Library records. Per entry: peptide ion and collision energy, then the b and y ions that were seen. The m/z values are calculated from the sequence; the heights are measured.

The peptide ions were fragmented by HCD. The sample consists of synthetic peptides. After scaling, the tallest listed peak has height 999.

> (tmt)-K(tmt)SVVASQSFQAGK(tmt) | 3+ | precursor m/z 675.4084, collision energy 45
217.152 20 y2^2
294.218 100 b1^2
337.734 519 b2^2
376.276 340 y1
387.268 999 b3^2
433.297 849 y2
436.802 759 b4^2
472.321 569 b5^2
504.334 849 y3
515.837 310 b6^2
579.866 240 b7^2
587.428 270 b1
623.382 110 b8^2
632.393 270 y4
674.460 280 b2
696.916 10 b9^2
773.529 330 b3
779.461 130 y5
866.493 140 y6
872.597 280 b4
943.634 180 b5
994.552 20 y7
1030.666 120 b6
1081.584 30 y8
1152.621 30 y9
1158.725 50 b7
1245.757 20 b8
1251.689 10 y10

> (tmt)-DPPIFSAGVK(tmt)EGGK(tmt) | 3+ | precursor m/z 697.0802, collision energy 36
345.197 999 b1
376.276 80 y1
433.297 40 y2
442.250 70 b2
488.813 90 y5^2
490.319 150 y3
538.347 30 y6^2
566.858 90 y7^2
602.377 80 y8^2
619.361 120 y4
645.893 110 y9^2
652.387 80 b4
719.427 160 y10^2
735.940 60 b10^2
775.969 50 y11^2
799.455 40 b5
800.461 70 b11^2
824.495 220 y12^2
828.972 10 b12^2
857.482 20 b13^2
873.022 899 y13^2
886.487 30 b6
976.619 70 y5
1014.546 30 b8
1075.688 20 y6
1113.614 20 b9
1132.709 50 y7
1203.746 30 y8
1290.778 40 y9
1437.847 30 y10
1550.931 10 y11

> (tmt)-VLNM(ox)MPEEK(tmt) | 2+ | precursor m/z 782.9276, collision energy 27
329.239 749 b1
376.276 400 y1
442.323 480 b2
505.318 250 y2
556.366 270 b3
703.401 170 b4
731.414 999 y4
834.442 230 b5
862.454 260 y5
1009.490 40 y6
1060.537 120 b7
1123.532 110 y7
1189.579 70 b8
1236.617 120 y8

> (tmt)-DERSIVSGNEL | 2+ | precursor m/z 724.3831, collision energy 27
132.102 20 y1
345.197 320 b1
415.732 40 b5^2
465.266 120 b6^2
474.240 60 b2
508.782 80 b7^2
519.241 80 y5
537.293 50 b8^2
594.315 140 b9^2
630.341 50 b3
658.836 999 b10^2
830.457 40 b5
929.525 80 b6
974.527 40 y9
1103.569 220 y10
1187.622 30 b9

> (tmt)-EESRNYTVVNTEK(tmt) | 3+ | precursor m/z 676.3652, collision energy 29
359.213 169 b1
366.198 239 b4^2
376.276 844 y1
423.219 211 b5^2
488.255 380 b2
504.751 98 b6^2
505.318 464 y2
555.275 436 b7^2
575.287 98 b3
604.809 577 b8^2
606.366 492 y3
654.343 478 b9^2
711.365 380 b10^2
720.409 999 y4
731.389 155 b4
761.889 183 b11^2
770.420 478 y11^2
819.477 718 y5
826.410 253 b12^2
834.941 267 y12^2
918.546 281 y6
1008.495 56 b6
1019.593 141 y7
1109.542 141 b7
1182.657 98 y8
1208.611 155 b8
1296.700 84 y9
1307.679 113 b9
1421.722 56 b10
1651.812 42 b12

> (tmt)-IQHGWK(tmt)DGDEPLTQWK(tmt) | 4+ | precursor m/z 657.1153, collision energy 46
281.681 20 y2^2
304.690 240 b3^2
333.200 230 b4^2
343.254 490 b1
376.276 989 y1
403.582 90 b6^3
426.240 50 b5^2
441.924 120 b7^3
460.931 60 b8^3
471.313 999 b2
499.273 320 b9^3
542.288 50 b10^3
562.355 749 y2
565.824 20 y7^2
574.639 20 b11^3
604.869 50 b6^2
608.372 180 b3
662.382 160 b7^2
665.393 170 b4
690.414 170 y3
690.893 30 b8^2
748.407 400 b9^2
791.461 180 y4
812.928 70 b10^2
851.473 40 b5
861.454 20 b11^2
904.545 20 y5

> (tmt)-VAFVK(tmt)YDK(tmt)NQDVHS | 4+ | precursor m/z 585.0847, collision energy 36
243.109 120 y2
329.239 20 b1
342.177 50 y3
400.276 20 b2
502.339 50 b5^2
547.011 30 b8^3
547.344 70 b3
627.712 30 b10^3
641.384 60 b7^2
666.054 999 b11^3
699.077 220 b12^3
969.528 10 y12^2

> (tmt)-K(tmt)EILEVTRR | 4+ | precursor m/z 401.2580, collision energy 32
166.114 28 y2^2
175.119 583 y1
266.172 611 y4^2
294.218 83 b1^2
330.693 55 y5^2
331.220 42 y2
358.739 694 b2^2
387.235 139 y6^2
415.281 708 b3^2
432.268 125 y3
443.777 153 y7^2
471.823 541 b4^2
476.638 264 b8^3
508.298 125 y8^2
531.336 111 y4
536.344 999 b5^2
585.879 125 b6^2
636.402 97 b7^2
660.379 125 y5
773.463 55 y6